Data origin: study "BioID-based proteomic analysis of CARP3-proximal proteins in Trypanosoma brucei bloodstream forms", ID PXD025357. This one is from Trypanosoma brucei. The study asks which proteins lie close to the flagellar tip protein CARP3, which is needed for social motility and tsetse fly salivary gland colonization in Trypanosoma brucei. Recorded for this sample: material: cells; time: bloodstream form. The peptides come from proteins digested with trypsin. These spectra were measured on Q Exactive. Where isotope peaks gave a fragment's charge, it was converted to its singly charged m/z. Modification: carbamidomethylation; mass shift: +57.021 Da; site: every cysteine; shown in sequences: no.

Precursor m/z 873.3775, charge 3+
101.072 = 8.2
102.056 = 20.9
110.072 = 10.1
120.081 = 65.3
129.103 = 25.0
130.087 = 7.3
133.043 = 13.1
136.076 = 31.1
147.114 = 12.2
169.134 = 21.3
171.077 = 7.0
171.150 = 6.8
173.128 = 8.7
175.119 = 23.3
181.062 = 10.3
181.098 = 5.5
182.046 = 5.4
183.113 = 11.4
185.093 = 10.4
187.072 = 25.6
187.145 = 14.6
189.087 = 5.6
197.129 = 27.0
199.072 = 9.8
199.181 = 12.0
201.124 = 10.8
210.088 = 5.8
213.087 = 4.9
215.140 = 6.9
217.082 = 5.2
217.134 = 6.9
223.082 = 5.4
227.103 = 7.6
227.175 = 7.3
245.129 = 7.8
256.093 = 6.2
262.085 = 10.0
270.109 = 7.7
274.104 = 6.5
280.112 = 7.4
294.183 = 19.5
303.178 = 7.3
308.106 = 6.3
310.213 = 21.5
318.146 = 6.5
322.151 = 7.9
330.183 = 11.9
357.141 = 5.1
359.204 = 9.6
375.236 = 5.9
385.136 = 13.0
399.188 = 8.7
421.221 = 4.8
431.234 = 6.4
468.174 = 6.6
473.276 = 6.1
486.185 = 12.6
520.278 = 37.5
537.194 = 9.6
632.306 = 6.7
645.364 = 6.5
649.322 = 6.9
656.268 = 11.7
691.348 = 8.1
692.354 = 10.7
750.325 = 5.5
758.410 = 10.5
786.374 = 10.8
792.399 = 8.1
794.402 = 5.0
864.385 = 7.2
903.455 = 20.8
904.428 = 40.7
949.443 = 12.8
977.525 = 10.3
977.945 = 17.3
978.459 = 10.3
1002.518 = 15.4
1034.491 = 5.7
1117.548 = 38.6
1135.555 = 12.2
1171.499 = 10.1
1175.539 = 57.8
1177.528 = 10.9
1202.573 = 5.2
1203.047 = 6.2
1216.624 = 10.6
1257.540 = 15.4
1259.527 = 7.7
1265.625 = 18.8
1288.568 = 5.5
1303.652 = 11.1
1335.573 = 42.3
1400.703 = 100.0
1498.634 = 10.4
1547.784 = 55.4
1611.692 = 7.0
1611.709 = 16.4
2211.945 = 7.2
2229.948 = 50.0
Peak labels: {"147.11": "y(1) +K", "294.18": "y(2) +F", "520.28": "y(4) +PE", "649.32": "y(5) +E", "786.37": "y(6) +H", "949.44": "y(7) +Y", "1175.54": "y(9) +PE", "1335.57": "y(10) +C", "1498.63": "y(11) +Y", "1611.71": "y(12) +L", "904.43": "y(14)++ +PV", "977.95": "y(15)++ +F", "217.08": "b(2) +ES", "274.10": "b(3) +G", "129.10": "y(1)-H2O", "130.09": "y(1)-NH3", "199.07": "b(2)-H2O", "256.09": "b(3)-H2O", "385.14": "b(4)-H2O", "486.19": "b(5)-H2O", "102.06": "a(1)", "189.09": "a(2)", "310.21": "int PVL", "473.28": "int PVLY", "656.27": "int PEYHE", "110.07": "imm H", "120.08": "imm F", "133.04": "imm C(cam)", "136.08": "imm Y"}
Peptide matches: {"ESGETCFPVLYCPEYHEPEFK": "99%"}
PTMs: only the fixed ones
Formula: C118H164N26O38S2
Calculated mass: 2617.1141 Da
Explained intensity: 39%
Backbone bonds with an ion: 14 of 20
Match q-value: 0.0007
Organism: Trypanosoma brucei
Precursor neutral mass: 2617.111 Da
Order not fixed by the main ion series: E1-S2, E4-C6, P8-V9, P13-E14, P18-E19